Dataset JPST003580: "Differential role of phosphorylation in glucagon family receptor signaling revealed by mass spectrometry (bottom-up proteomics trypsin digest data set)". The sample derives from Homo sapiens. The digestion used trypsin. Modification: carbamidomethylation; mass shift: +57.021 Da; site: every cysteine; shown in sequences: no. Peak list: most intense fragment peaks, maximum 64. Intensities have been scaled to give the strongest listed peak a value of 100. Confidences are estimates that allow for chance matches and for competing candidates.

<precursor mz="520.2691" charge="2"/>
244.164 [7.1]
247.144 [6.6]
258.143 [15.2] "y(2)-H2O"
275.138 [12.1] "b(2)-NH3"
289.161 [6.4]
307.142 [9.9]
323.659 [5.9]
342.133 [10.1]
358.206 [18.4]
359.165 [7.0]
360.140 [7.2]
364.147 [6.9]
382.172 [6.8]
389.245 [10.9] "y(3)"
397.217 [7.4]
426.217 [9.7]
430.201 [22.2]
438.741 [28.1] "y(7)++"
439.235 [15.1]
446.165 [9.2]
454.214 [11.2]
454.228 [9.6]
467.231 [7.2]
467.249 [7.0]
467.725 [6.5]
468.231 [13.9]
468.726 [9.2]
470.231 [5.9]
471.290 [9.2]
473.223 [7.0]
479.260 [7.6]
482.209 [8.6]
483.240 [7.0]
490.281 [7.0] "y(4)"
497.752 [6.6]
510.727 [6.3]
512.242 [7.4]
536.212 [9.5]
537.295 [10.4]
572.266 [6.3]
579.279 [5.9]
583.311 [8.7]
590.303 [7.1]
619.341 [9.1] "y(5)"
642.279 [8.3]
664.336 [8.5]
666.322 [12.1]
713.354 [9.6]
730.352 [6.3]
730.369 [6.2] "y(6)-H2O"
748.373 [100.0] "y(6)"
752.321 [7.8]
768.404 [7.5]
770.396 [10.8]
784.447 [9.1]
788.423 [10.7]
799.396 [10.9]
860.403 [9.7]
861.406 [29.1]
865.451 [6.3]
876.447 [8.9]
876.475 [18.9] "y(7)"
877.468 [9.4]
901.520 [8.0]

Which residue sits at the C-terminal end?
Lysine, symbol K.

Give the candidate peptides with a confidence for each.
YKEETIEK
Posterior probability: 0.99